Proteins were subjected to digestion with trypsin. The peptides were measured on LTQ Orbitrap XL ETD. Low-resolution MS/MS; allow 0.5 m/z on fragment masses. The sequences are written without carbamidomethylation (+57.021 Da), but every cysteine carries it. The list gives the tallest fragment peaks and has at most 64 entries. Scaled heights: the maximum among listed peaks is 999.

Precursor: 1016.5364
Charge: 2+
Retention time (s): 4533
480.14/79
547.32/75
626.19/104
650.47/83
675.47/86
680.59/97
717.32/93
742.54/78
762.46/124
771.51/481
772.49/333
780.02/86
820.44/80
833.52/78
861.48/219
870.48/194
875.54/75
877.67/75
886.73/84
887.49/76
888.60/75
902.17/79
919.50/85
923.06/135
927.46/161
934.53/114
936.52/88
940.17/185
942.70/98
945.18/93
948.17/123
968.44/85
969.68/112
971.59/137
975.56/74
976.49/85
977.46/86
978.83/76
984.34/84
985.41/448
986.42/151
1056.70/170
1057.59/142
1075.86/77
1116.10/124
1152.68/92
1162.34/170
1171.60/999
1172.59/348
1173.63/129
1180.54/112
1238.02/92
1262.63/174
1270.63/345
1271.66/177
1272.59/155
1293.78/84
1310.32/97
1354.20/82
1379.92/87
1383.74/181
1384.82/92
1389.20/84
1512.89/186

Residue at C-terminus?
Lysine (K)

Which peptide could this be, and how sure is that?
#1 YLGWELVDADVPTLLEAK - secure

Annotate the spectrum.
ion	m/z
y7	771.51
y8	870.48
y9	985.41
y10	1056.70
y11	1171.60
y12	1270.63
y13	1383.74
y14	1512.89
b6	762.46
b7	861.48
b8	976.49
b10	1162.34
y9-NH3	968.44
a7	833.52
y9+i	986.42
y10+i	1057.59
y11+i	1172.59
y12+i	1271.66
y13+i	1384.82

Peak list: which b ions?
b6, b7, b8 and b10.